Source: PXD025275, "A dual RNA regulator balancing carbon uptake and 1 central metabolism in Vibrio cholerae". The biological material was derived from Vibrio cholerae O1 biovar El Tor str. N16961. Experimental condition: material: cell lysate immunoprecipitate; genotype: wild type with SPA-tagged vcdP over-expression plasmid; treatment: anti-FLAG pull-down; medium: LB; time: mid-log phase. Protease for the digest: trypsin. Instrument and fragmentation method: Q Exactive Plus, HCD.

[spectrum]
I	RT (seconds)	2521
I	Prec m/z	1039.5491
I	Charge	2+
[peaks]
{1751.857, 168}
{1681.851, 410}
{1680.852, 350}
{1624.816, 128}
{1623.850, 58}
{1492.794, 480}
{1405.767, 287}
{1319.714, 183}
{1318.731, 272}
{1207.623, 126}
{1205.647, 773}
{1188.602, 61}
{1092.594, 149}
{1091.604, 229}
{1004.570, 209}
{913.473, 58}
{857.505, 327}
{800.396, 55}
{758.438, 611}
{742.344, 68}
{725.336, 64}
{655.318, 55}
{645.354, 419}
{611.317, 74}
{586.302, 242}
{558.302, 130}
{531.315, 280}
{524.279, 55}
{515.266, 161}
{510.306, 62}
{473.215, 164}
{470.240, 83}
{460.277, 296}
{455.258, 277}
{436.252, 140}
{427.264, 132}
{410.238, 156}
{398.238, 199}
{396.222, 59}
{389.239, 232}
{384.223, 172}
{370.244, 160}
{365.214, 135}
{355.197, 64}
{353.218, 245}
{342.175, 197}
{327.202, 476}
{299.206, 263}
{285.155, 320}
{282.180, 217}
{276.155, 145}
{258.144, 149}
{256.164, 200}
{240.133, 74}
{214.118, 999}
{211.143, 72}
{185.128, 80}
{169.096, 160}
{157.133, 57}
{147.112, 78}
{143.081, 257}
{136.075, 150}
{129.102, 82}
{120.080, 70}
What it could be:
1. AAALAGMSSINSFVLNAAIEK (confidence 99%)
Formula: C91H152N24O29S
Precursor error: -2.0 ppm
Intensity explained: 71%
Bonds covered: 19 of 20
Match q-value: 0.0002
Protein: DUF1778 domain-containing protein (VC_A0319, Q9K2J6)
Location: 23-43
Taxon: Vibrio cholerae
Measured neutral mass: 2077.084 Da
What each peak is: b3 214.118, y11 1205.647, y7 758.438, y14 1492.794, b4 327.202, y6 645.354, y16+i 1681.851, y16 1680.852, y8 857.505, y4 460.277, y13 1405.767, y5 531.315, b6 455.258, y12 1318.731, a4 299.206, b2 143.081, b7 586.302, y3 389.239, y10 1091.604, y9 1004.570, AAL internal 256.164, b5 398.238, a5 370.244, y2-H2O 258.144, y2 276.155, a6 427.264, a7 558.302, y1-H2O 129.102, AL internal 185.128, y1 147.112, imm(F) 120.080, b9-H2O 742.344, y15 1623.850, AL-CO internal 157.133, b8-H2O 655.318